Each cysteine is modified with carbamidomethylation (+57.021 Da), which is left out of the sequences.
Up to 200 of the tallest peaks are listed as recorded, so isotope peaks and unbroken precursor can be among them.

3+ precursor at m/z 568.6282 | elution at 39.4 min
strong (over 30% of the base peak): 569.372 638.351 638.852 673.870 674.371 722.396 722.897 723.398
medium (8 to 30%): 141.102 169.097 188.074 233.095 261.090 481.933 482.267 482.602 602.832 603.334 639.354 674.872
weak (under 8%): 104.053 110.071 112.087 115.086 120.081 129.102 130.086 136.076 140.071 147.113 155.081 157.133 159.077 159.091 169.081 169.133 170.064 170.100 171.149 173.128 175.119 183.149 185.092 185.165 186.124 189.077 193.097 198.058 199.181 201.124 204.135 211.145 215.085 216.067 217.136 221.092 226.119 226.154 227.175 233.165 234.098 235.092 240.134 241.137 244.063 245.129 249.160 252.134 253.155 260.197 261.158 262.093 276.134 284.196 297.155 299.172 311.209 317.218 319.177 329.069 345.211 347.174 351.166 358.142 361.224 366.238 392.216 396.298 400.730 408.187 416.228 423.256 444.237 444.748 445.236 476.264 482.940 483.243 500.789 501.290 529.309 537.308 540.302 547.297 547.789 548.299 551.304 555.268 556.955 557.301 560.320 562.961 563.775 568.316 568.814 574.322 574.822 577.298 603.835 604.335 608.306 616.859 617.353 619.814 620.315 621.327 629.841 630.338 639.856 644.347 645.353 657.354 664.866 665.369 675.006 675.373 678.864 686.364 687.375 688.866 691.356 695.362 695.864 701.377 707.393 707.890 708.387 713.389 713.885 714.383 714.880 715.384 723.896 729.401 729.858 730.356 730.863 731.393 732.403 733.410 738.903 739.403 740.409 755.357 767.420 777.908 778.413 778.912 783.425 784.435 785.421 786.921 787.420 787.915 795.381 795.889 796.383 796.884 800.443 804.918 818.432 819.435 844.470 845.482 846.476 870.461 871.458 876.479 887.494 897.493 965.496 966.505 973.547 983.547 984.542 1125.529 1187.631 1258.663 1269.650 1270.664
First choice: MEPAAGFLSPRPFQR
Confidence in the match: 0.99
Mods: none; Formula: C77H118N22O20S; Monoisotopic mass: 1702.8613 Da; Matched intensity: 80%; Precursor neutral mass: 1702.863 Da; Order not fixed by the main ion series: L8-S9, P10-R11, P12-Q14
Ion assignments: 175.119 is y1, 547.297 is y4, 400.730 is y6(2+), 500.789 is y8(2+), 574.322 is y9(2+), 602.832 is y10(2+), 638.351 is y11(2+), 673.870 is y12(2+), 722.396 is y13(2+), 481.933 is y13(3+), 786.921 is y14(2+), 261.090 is b2, 358.142 is b3, 783.425 is y6-17, 392.216 is y6-17(2+), 870.461 is y7-17, 983.547 is y8-17, 1187.631 is y10-17, 1258.663 is y11-17, 629.841 is y11-17(2+), 664.866 is y12-18(2+), 713.389 is y13-18(2+), 713.885 is y13-17(2+), 777.908 is y14-18(2+), 233.095 is a2, 141.102 is int PA-28, 169.097 is int PA, 173.128 is int LS-28, 185.092 is int SP, 201.124 is int LS, 233.165 is int FL-28, 240.134 is int PAA, 245.129 is int PF, 261.158 is int FL, 276.134 is int FQ, 297.155 is int PAAG, 347.174 is int AAGF, 104.053 is imm M, 112.087 is imm R-17, 120.081 is imm F, 170.100 is int PA iso1, 234.098 is a2 iso1, 241.137 is int PAA iso1, 262.093 is b2 iso1, 482.267 is y13(3+) iso1, 482.602 is y13(3+) iso2, 482.940 is y13(3+) iso3, 501.290 is y8(2+) iso1, 548.299 is y4 iso1, 574.822 is y9(2+) iso1, 603.334 is y10(2+) iso1, 603.835 is y10(2+) iso2, 604.335 is y10(2+) iso3, 630.338 is y11-17(2+) iso1, 638.852 is y11(2+) iso1, 639.354 is y11(2+) iso2, 639.856 is y11(2+) iso3, 665.369 is y12-18(2+) iso1, 674.371 is y12(2+) iso1, 674.872 is y12(2+) iso2, 675.373 is y12(2+) iso3, 714.383 is y13-17(2+) iso1, 714.880 is y13-17(2+) iso2, 715.384 is y13-17(2+) iso3, 722.897 is y13(2+) iso1, 723.398 is y13(2+) iso2, 723.896 is y13(2+) iso3, 778.413 is y14-18(2+) iso1, 778.912 is y14-18(2+) iso2, 784.435 is y6-17 iso1, 787.420 is y14(2+) iso1, 787.915 is y14(2+) iso2, 871.458 is y7-17 iso1, 984.542 is y8-17 iso1

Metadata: Acquired with HCD fragmentation. Origin: chemical peptide synthesis.